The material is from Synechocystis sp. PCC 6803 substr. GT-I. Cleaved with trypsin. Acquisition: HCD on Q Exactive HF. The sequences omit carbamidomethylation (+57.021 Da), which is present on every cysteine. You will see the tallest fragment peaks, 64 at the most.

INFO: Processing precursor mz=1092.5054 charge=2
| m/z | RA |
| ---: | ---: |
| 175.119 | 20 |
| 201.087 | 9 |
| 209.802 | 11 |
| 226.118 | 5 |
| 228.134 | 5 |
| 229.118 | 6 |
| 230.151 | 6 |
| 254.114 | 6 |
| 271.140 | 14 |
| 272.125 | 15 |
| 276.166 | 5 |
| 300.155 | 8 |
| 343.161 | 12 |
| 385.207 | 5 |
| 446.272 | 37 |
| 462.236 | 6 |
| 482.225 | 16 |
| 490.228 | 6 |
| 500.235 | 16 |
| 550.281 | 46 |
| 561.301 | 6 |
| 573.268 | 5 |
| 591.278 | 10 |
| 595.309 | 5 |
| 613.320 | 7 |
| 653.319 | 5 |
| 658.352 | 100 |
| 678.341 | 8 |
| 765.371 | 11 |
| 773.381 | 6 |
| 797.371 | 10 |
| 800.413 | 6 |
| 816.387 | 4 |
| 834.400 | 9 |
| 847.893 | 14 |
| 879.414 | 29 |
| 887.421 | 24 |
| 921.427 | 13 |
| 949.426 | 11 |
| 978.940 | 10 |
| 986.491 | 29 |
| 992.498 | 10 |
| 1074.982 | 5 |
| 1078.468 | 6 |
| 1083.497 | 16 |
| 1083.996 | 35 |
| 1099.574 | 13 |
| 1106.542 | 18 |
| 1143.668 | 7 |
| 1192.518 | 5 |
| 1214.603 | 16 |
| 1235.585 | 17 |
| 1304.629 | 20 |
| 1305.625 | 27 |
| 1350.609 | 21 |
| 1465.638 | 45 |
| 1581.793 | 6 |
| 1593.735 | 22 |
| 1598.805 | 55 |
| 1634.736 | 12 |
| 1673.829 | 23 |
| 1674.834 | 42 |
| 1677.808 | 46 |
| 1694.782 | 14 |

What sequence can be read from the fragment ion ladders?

The precursor's neutral mass is 2182.996 Da, given m/z 1092.5054 and charge 2+.

Here is the y series, read from the C-terminus and starting from water plus a proton (19.018):
y1 175.119: +156.101 = R
y(n) 550.281: +375.162 = a gap, not read here
y(n) 678.341: +128.060 = Q
y(n) 765.371: +87.030 = S
y(n) 879.414: +114.043 = N
y(n) 992.498: +113.084 = L/I
y(n) 1106.542: +114.044 = N
y(n) 1235.585: +129.043 = E
y(n) 1350.609: +115.024 = D
y(n) 1465.638: +115.029 = D
y(n) 1593.735: +128.097 = K
y(n) 1694.782: +101.047 = T
Last y ion to whole peptide (MH+): 489.22 = a gap, not read here

b series, N-terminal end first, starting from the mass of a proton (1.007):
b(n) 228.134: +227.127 = possibly A + R, or L/I + N, or Q + V
b(n) 343.161: +115.027 = D
b(n) 490.228: +147.067 = F
b(n) 591.278: +101.050 = T
b(n) 834.400: +243.122 = possibly D + K, or R + S
b(n) 949.426: +115.026 = D
b(n) 1078.468: +129.042 = E
b(n) 1192.518: +114.050 = N
b(n) 1634.736: +442.218 = a gap, not read here

Together the steps give <gap 227.127>DFTKDDENLNSQ<gap 375.162>R, with each open stretch written as its mass. Each L may be isoleucine.

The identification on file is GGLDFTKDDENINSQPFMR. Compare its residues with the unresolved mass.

227.127 Da is GGL, whose residues add up to 227.127.
375.162 Da is PFM, whose residues add up to 375.162.
Its calculated mass is 2182.995 Da, and the precursor gives 2182.996.

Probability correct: 0.99
What each peak is: {"175.119": "y1", "226.118": "internal-QP", "228.134": "b3", "229.118": "internal-LD", "230.151": "internal-TK", "343.161": "b4", "462.236": "a5", "490.228": "b5", "550.281": "y4", "573.268": "b6-H2O", "591.278": "b6", "678.341": "y5", "765.371": "y6", "797.371": "y13 2+", "816.387": "b8-H2O", "834.400": "b8", "847.893": "y14 2+", "879.414": "y7", "921.427": "y15 2+", "949.426": "b9", "978.940": "y16 2+", "992.498": "y8", "1078.468": "b10", "1083.497": "parent-H2O 2+", "1083.996": "parent-NH3 2+", "1106.542": "y9", "1192.518": "b11", "1235.585": "y10", "1350.609": "y11", "1465.638": "y12", "1593.735": "y13", "1634.736": "b15", "1694.782": "y14"}